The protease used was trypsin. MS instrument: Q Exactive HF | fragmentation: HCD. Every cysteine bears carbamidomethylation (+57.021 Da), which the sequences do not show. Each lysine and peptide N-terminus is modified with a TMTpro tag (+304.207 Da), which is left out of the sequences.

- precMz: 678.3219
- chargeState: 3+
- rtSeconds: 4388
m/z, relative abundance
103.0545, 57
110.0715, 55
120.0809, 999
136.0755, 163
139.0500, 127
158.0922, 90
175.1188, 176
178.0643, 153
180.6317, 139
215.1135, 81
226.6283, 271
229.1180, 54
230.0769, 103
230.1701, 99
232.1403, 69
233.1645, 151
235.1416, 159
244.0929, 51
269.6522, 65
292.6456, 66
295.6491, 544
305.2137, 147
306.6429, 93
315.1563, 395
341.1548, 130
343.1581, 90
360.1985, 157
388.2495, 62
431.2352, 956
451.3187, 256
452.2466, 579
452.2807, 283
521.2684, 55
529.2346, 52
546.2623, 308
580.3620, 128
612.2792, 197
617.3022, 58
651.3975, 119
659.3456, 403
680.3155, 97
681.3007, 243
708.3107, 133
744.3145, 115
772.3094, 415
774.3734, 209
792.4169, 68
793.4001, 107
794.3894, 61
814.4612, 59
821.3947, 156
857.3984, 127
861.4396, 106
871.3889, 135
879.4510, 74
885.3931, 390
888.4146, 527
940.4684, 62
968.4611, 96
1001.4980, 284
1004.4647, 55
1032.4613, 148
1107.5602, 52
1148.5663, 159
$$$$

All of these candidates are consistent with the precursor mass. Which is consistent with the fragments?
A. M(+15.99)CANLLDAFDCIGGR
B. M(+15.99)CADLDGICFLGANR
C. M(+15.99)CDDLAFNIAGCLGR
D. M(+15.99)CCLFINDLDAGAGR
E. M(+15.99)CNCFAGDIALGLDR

Answer: D
Matched b and y ions: 4 for A, 4 for B, 4 for C, 15 for D and 3 for E.

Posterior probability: 99%
Peak identities: 120.08: Imm-F | 158.09: y1-NH3+ | 175.12: y1+ | 215.11: y2-NH3+ | 229.12: int. DL | 230.08: int. ND | 232.14: y2+ | 244.09: int. DAG | 305.21: intact tag | 343.16: int. IND | 360.20: y4+ | 431.24: y5+ | 452.25: b1+ | 529.23: y6-NH3+ | 546.26: y6+ | 612.28: b2+ | 659.35: y7+ | 708.31: b3-CH4SO+ | 744.31: a3+ | 772.31: b3+ | 774.37: y8+ | 821.39: b4-CH4SO+ | 857.40: a4+ | 871.39: y9-NH3+ | 885.39: b4+ | 888.41: y9+ | 968.46: b5-CH4SO+ | 1001.50: y10+ | 1004.46: a5+ | 1032.46: b5+ | 1148.57: y11+
Likely co-fragmented peptide: FPQDSVELYAEK [z=3] - 451.32: y1+ | 580.36: y2+ | 651.40: y3+ | 792.42: b4+ | 814.46: y4+ | 879.45: b5+ | 1107.56: b7+